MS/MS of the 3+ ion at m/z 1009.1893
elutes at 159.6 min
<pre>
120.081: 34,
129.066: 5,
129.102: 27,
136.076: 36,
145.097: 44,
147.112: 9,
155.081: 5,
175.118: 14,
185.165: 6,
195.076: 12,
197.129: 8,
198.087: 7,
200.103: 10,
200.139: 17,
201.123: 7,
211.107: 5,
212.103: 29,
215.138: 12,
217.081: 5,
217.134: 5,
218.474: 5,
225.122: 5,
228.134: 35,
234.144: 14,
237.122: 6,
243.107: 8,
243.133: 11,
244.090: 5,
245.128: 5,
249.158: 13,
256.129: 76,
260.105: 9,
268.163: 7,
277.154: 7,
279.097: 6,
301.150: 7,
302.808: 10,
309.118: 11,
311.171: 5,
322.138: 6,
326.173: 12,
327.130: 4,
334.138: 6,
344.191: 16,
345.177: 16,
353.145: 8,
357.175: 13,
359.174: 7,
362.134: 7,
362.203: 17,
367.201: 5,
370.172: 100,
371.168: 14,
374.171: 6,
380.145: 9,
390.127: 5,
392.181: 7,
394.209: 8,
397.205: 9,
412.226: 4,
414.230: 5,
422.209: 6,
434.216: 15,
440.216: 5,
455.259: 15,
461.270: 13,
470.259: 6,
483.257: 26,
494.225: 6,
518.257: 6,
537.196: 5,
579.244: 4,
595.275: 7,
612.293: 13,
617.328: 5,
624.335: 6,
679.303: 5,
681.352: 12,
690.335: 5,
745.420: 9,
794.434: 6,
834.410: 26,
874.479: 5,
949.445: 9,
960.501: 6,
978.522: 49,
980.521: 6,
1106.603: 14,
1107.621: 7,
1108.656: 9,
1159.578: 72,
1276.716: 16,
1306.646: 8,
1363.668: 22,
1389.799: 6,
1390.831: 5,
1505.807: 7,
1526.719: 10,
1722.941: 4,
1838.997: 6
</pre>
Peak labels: 147.112 y1+ +K; 234.144 y2+ +S; 362.203 y3+ +Q; 461.270 y4+ +V; 624.335 y5+ +Y; 681.352 y6+ +G; 794.434 y7+ +L; 978.522 y9+ +PS; 1106.603 y10+ +K; 1276.716 y12+ +GI; 1389.799 y13+ +L; 1722.941 y16+ +FAD; 256.129 b2+ +[Delta:H(2)C(2)]-TQ; 370.172 b3+ +N; 483.257 b4+ +I; 612.293 b5+ +E; 129.102 y1-H2O+; 344.191 y3-H2O+; 345.177 y3-NH3+; 960.501 y9-H2O+; 353.145 b3-NH3+; 595.275 b5-NH3+; 228.134 a2+; 455.259 a4+; 197.129 int(LT-H2O); 200.103 int(AQ); 201.123 int(SL); 215.138 int(LT); 225.122 int(IE-H2O); 243.107 int(QN); 243.133 int(IE); 279.097 int(YD); 301.150 int(TAQ); 334.138 int(DFA); 357.175 int(NIE); 414.230 int(LTAQ); 470.259 int(NIEL); 518.257 int(PSLGY); 617.328 int(PSLGYV); 120.081 imm. F; 136.076 imm. Y
First choice: [Delta:H(2)C(2)]-TQNIELTAQYDFADLGIKPSLGYVQSK - 85%
Modifications: an acetaldehyde adduct on the N-terminus; Calculated mass: 3024.5444 Da; Precursor mass error: +0.5 ppm; Cleavages seen: 16 of 26; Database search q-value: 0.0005; Observed mass: 3024.546 Da

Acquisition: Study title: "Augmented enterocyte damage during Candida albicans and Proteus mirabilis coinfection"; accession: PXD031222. Species listed for the study: Candida albicans and Proteus mirabilis HI4320. Pellets were bead-beaten in SDS lysis buffer; supernatants were concentrated on C4 SPE. Proteins were reduced, alkylated, acetone-precipitated and digested with trypsin/LysC. Nano-LC on a 50 cm C18 column, positive ESI, Q Exactive HF data-dependent Top15 HCD, label-free. Sample conditions: strain: HI4320; medium: KBM cell culture medium; treatment: none (unconditioned medium); time: 5 h. Enzyme used for proteolysis: trypsin. Instrument = Q Exactive HF.